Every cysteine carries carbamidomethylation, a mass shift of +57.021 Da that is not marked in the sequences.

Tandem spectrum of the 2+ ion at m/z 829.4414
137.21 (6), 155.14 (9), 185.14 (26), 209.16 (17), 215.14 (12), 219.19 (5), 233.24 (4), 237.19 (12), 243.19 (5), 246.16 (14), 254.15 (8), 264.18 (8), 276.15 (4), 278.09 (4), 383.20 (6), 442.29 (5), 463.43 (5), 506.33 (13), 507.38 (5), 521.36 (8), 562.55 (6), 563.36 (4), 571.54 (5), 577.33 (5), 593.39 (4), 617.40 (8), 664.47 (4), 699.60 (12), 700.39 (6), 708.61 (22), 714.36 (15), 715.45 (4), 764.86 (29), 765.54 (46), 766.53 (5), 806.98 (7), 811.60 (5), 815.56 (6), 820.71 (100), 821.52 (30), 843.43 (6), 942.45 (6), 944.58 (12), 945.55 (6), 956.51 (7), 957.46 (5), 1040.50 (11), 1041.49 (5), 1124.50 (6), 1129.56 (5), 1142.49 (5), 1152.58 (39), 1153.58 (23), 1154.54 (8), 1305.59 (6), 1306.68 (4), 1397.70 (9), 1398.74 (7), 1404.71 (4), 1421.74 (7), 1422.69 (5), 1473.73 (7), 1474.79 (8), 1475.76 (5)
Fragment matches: 185.14 y(1), 714.36 y(6), 843.43 y(7), 956.51 y(8), 1152.58 y(10), 708.61 y(12)++, 764.86 y(13)++, 243.19 b(2), 506.33 b(4), 815.56 b(7), 944.58 b(8), 1129.56 b(10), 1473.73 b(13), 383.20 y(3)-H2O, 1397.70 y(12)-H2O, 699.60 y(12)-H2O++, 215.14 a(2), 820.71 parent-H2O++, 507.38 b(4) 13C, 715.45 y(6) 13C, 945.55 b(8) 13C, 957.46 y(8) 13C, 1153.58 y(10) 13C
First choice: ELPR[+10.0083]PVLEGQQSER[+10.0083] (high, 99%)
Mods: a heavy SILAC label on R4 and a heavy SILAC label on R14
Precursor mass error: -0.9 ppm
Observed mass: 1656.868 Da
Order not fixed by the main ion series: P3-R4, P5-V6, G9-Q10, Q11-E13

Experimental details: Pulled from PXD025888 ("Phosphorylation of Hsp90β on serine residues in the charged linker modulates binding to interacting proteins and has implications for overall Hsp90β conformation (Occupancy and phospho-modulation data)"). The sample under study is from Homo sapiens. The mass spectrometer used for acquisition was Orbitrap Fusion. Expect fragment mass errors of up to 0.5 m/z.